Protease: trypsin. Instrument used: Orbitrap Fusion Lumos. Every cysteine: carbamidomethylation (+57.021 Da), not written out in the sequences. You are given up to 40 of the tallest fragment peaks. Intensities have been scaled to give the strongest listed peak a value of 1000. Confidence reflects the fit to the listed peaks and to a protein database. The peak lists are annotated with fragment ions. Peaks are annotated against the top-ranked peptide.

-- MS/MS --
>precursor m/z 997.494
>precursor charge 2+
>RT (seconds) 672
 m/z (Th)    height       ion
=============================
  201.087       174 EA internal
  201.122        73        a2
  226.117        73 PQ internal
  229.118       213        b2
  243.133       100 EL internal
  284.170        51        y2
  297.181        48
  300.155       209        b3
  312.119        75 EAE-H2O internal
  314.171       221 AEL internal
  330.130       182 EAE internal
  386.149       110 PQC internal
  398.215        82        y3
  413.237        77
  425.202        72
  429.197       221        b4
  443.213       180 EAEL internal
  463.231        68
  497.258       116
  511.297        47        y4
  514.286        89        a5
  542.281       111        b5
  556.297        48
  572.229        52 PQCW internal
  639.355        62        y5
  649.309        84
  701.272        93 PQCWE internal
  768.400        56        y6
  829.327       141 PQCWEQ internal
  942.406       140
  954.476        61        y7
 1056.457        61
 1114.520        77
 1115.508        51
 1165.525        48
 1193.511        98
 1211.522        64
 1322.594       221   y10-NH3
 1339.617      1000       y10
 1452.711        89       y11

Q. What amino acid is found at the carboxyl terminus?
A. K = lysine.

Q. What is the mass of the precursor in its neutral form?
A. 1992.973 Da = 2 × (m/z − 1.00728).

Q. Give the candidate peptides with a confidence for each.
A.
  VEAELLPQCWEQINHK: almost certain

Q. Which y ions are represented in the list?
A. y2, y3, y4, y5, y6, y7, y10 and y11.

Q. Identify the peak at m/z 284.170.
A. m/z 284.170 = y2; the last 2 residues (HK), charge 1+.